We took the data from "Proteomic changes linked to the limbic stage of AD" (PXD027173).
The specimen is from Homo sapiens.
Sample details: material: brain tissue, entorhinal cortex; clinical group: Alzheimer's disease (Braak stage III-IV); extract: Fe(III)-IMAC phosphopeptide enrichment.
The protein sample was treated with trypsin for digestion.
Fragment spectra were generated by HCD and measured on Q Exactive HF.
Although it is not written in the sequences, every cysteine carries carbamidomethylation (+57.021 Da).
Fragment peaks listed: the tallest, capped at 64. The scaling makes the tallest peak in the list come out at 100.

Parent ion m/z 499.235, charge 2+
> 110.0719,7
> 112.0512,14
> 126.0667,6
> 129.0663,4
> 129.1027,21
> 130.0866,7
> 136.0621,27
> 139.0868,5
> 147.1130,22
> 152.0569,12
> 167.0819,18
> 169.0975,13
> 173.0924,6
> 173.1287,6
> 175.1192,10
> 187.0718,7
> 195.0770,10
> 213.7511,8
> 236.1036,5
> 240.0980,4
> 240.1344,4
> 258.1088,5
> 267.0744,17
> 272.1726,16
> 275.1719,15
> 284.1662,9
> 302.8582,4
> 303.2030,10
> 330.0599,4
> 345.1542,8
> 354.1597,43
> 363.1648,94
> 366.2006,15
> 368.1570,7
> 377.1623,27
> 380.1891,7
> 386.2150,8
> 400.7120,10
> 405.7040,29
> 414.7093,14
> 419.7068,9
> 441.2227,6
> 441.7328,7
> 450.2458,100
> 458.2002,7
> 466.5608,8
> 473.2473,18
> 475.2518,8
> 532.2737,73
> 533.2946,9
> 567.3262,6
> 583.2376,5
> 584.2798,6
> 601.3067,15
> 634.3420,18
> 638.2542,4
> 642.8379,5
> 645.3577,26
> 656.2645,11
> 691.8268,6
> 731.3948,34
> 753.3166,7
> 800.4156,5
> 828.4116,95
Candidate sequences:
1) VS(ph)PTTEGVK (0.99)
Molecular formula: C39H69N10O18P
Monoisotopic mass: 996.4529 Da
Bonds covered: 5 of 8
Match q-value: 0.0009
Termini: one end was not made by the enzyme
Order not shown by the fragments: V1-S2, T5-E6, G7-V8
Assigned peaks:
y1-H2O	129.1027
y1-NH3	130.0866
y1	147.1130
b2-H3PO4	169.0975
b2	267.0744
y3	303.2030
y7²⁺	366.2006
y8-H3PO4²⁺	400.7120
precursor-H3PO4²⁺	450.2458
y5	533.2946
y6	634.3420
y7	731.3948
y8-H3PO4	800.4156